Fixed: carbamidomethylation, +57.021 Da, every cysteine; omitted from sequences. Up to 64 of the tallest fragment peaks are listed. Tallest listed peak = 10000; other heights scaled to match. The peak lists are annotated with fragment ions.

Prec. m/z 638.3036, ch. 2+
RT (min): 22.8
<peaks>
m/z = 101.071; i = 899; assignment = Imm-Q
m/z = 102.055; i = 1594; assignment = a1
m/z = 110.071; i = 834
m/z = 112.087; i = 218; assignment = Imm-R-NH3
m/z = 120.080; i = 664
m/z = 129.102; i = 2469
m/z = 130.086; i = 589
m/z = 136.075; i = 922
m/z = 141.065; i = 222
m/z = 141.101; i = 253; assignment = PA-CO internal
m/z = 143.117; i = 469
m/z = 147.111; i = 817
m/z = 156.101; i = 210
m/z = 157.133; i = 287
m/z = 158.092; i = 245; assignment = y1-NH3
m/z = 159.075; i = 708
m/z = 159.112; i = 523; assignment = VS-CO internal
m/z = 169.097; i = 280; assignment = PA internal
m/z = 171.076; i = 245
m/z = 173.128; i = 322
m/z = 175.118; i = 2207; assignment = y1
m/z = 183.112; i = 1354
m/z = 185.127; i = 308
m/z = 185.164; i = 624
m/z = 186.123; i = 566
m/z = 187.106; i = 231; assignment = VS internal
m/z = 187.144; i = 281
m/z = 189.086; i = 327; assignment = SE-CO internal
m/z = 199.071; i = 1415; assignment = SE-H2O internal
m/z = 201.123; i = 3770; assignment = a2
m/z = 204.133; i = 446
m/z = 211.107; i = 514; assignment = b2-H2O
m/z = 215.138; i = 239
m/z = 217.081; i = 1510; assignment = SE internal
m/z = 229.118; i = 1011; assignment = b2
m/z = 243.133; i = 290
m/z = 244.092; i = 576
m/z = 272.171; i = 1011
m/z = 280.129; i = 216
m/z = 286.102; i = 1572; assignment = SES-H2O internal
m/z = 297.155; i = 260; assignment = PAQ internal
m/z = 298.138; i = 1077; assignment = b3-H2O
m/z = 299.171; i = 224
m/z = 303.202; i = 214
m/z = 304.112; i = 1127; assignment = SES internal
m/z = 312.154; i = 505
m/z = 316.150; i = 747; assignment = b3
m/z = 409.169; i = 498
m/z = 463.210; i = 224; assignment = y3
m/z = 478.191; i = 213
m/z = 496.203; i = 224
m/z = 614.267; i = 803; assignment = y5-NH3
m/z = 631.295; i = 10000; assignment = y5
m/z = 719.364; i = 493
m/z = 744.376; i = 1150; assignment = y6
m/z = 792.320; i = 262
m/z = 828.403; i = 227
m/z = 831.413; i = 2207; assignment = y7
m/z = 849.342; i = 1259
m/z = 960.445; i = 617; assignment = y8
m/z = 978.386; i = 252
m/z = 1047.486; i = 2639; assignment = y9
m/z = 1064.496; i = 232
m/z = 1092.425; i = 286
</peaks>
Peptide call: EVSESLPAQCR, almost certain, 99%
Mods: only the fixed ones
Calculated mass: 1274.5925 Da
Mass error: +0.1 ppm
Bond coverage: 7 of 10
Source protein: Nicotinate phosphoribosyltransferase (PTTT1_LOCUS23215, A0A8J9X3K5)
Species: Phaeodactylum tricornutum

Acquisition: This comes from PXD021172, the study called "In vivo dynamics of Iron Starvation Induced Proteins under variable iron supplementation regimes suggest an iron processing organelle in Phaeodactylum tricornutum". Organism of origin: Phaeodactylum tricornutum. Sample details: material: cells. Protein digestion was performed with trypsin. The peptides were measured on Q Exactive Plus.